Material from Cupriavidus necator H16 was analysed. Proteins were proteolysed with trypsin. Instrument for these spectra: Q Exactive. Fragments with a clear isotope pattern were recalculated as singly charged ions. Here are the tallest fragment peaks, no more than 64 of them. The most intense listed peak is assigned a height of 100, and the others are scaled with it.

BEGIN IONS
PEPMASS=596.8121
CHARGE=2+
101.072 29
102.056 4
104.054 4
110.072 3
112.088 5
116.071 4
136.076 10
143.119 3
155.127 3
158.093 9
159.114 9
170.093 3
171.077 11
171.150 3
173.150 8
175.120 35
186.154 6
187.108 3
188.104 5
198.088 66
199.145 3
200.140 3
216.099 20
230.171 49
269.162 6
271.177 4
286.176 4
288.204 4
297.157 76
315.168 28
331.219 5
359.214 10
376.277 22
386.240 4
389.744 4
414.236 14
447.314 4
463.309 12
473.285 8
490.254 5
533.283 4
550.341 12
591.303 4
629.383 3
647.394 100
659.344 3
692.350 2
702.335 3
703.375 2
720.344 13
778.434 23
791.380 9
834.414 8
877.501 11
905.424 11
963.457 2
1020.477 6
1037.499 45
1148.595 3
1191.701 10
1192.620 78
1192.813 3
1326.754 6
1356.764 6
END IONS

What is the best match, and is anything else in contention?
[TMT6plex]-EMTEANLR (confident, 99%)

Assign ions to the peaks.
* 102.056 = imm E
* 104.054 = imm M
* 112.088 = imm R-NH3
* 158.093 = y1-NH3
* 175.120 = y1
* 230.171 = tag ion
* 271.177 = y2-NH3
* 288.204 = y2
* 331.219 = a1
* 359.214 = b1
* 473.285 = y4
* 490.254 = b2
* 591.303 = b3
* 692.350 = a4
* 702.335 = b4-H2O
* 703.375 = y6
* 720.344 = b4
* 791.380 = b5
* 834.414 = y7
* 905.424 = b6
* 1192.620 = precursor

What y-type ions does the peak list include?
y1, y2, y4, y6 and y7.

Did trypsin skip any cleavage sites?
No missed cleavages.

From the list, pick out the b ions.
b1, b2, b3, b4, b5 and b6.

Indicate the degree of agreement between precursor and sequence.
Compared with the calculated m/z (596.8133), the error amounts to -2.0 ppm.